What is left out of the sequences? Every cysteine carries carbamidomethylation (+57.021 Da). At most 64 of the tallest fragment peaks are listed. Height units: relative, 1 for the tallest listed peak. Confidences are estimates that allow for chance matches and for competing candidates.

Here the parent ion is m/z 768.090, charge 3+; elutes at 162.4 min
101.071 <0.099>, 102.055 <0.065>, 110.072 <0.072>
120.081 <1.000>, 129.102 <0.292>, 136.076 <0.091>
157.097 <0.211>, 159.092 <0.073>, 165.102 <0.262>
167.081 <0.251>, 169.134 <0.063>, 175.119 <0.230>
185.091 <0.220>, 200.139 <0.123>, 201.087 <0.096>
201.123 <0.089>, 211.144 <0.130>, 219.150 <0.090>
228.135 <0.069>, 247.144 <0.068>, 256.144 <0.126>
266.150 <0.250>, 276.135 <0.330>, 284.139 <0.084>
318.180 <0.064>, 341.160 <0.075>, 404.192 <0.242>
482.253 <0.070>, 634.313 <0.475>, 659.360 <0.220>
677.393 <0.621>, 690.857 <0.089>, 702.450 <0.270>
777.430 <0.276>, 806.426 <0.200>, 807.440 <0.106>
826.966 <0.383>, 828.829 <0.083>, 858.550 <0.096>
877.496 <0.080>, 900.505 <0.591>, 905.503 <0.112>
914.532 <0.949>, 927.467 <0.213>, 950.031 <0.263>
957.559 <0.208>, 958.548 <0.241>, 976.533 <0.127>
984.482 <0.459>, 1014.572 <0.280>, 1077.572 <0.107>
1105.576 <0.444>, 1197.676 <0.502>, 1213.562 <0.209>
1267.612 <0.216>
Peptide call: RFQQVFVAEPSVPDTISILR
P(correct): 90%
PTMs: none
Elemental formula: C105H168N28O30
Share of listed intensity explained: 36%
Bonds covered: 8 of 19
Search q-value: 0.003
Precursor neutral mass: 2301.248 Da
Annotated peaks:
101.071 <0.099> "imm(Q)", 102.055 <0.065> "imm(E)", 110.072 <0.072> "?"
120.081 <1.000> "imm(F)", 129.102 <0.292> "?", 136.076 <0.091> "?"
157.097 <0.211> "?", 159.092 <0.073> "?", 165.102 <0.262> "?"
167.081 <0.251> "?", 169.134 <0.063> "?", 175.119 <0.230> "y1"
185.091 <0.220> "?", 200.139 <0.123> "?", 201.087 <0.096> "?"
201.123 <0.089> "?", 211.144 <0.130> "?", 219.150 <0.090> "?"
228.135 <0.069> "?", 247.144 <0.068> "?", 256.144 <0.126> "?"
266.150 <0.250> "?", 276.135 <0.330> "?", 284.139 <0.084> "?"
318.180 <0.064> "int FVA", 341.160 <0.075> "?", 404.192 <0.242> "int FQQ"
482.253 <0.070> "?", 634.313 <0.475> "?", 659.360 <0.220> "b5"
677.393 <0.621> "?", 690.857 <0.089> "?", 702.450 <0.270> "y6"
777.430 <0.276> "?", 806.426 <0.200> "b6", 807.440 <0.106> "?"
826.966 <0.383> "?", 828.829 <0.083> "?", 858.550 <0.096> "?"
877.496 <0.080> "a7", 900.505 <0.591> "?", 905.503 <0.112> "b7"
914.532 <0.949> "y8", 927.467 <0.213> "?", 950.031 <0.263> "?"
957.559 <0.208> "?", 958.548 <0.241> "?", 976.533 <0.127> "b8"
984.482 <0.459> "?", 1014.572 <0.280> "?", 1077.572 <0.107> "?"
1105.576 <0.444> "b9", 1197.676 <0.502> "y11", 1213.562 <0.209> "?"
1267.612 <0.216> "?"

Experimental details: The protease used was trypsin. Acquired on Q Exactive.